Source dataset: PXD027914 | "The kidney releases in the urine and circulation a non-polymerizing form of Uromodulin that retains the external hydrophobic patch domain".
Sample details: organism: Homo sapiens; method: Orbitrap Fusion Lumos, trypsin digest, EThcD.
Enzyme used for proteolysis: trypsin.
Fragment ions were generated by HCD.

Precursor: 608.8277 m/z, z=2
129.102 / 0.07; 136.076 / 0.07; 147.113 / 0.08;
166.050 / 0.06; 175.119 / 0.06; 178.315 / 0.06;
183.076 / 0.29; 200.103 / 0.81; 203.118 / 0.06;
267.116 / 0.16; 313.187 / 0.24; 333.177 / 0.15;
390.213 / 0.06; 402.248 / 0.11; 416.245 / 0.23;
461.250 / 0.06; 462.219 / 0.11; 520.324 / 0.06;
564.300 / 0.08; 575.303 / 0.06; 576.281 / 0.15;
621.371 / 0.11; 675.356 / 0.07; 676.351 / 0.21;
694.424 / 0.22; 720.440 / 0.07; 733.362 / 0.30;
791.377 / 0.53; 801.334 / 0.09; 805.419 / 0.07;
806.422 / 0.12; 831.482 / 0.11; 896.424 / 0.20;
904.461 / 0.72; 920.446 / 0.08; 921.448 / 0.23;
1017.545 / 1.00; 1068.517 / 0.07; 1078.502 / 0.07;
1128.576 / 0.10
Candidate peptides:
  AQLLDTLEGEK (confidence 99%)
Mods: none
Elemental formula: C52H89N13O20
Error: +5.1 ppm
Explained intensity: 60%
Bonds covered: 8 of 10
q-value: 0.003
Peptide ends: one end was not made by the enzyme
Assignments:
y1-18: 129.102
y1: 147.113
b2-17: 183.076
b2: 200.103
b3: 313.187
y3: 333.177
y4: 462.219
y10-18^2+: 564.300
y5: 575.303
y6: 676.351
y7: 791.377
y8: 904.461
y9: 1017.545
y10-17: 1128.576